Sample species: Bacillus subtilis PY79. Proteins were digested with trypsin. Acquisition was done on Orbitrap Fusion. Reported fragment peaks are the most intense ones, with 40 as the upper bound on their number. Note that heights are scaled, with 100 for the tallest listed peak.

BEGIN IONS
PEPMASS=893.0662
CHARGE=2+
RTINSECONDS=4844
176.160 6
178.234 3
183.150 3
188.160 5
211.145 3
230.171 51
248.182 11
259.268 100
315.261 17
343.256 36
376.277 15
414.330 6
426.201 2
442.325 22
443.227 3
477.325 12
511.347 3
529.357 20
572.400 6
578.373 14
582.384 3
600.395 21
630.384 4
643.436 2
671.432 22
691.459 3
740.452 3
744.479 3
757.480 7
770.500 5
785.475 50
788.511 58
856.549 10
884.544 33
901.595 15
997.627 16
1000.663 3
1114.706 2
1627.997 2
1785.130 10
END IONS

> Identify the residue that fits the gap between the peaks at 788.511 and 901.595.
Spacing 113.084 -> leucine or isoleucine (L/I), residue mass 113.084.

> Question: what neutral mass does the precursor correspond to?
Computed: 1784.118 Da. Method: (m/z − 1.00728) × 2.

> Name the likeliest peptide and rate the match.
(+229.16)-LVSAANVLPLTTK(+229.16), probability 99%

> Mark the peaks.
788.511 = y(5), 230.171 = cleaved tag, 785.475 = b(6), 343.256 = b(1), 884.544 = b(7), 671.432 = b(5), 442.325 = b(2), 600.395 = b(4), 529.357 = b(3), 315.261 = a(1), 997.627 = b(8), 376.277 = y(1), 901.595 = y(6), 578.373 = y(3), 477.325 = y(2), 1785.130 = parent, 856.549 = a(7), 757.480 = a(6), 572.400 = a(4), 414.330 = a(2), 770.500 = y(5)-H2O, 582.384 = b(4)-H2O, 691.459 = y(4), 511.347 = b(3)-H2O, 183.150 = LP-CO internal, 211.145 = LP internal, 1000.663 = y(7), 1114.706 = y(8), 643.436 = a(5)

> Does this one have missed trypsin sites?
No.

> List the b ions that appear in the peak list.
b1, b2, b3, b4, b5, b6, b7 and b8.